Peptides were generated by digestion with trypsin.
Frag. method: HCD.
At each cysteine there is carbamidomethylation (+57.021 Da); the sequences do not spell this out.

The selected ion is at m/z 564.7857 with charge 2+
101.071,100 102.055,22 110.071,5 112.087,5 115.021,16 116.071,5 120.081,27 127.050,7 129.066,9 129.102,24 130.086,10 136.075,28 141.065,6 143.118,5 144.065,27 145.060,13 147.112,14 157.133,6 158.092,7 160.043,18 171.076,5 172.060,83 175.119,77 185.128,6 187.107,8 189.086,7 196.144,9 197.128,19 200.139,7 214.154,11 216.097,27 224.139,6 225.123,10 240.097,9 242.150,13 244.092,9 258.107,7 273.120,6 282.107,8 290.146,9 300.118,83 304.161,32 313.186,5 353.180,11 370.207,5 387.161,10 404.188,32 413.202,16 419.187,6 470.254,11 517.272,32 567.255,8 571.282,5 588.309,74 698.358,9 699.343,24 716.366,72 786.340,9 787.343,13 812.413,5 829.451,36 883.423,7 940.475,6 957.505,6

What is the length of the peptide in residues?
9 residues in total.

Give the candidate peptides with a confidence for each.
(ac)-EQLQALNDR
Estimated confidence: near certain

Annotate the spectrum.
101.071 is imm(Q) | 102.055 is imm(E) | 112.087 is imm(R-NH3) | 144.065 is a1 | 157.133 is int(AL-CO) | 158.092 is y1-NH3 | 172.060 is b1 | 175.119 is y1 | 185.128 is int(AL) | 214.154 is int(QL-CO) | 242.150 is int(QL) | 273.120 is y2-NH3 | 282.107 is b2-H2O | 290.146 is y2 | 300.118 is b2 | 313.186 is int(LQA) | 370.207 is int(QLQ) | 387.161 is y3-NH3 | 404.188 is y3 | 413.202 is b3 | 470.254 is y8-H2O++ | 517.272 is y4 | 571.282 is y5-NH3 | 588.309 is y5 | 698.358 is y6-H2O | 699.343 is y6-NH3 | 716.366 is y6 | 829.451 is y7 | 940.475 is y8-NH3 | 957.505 is y8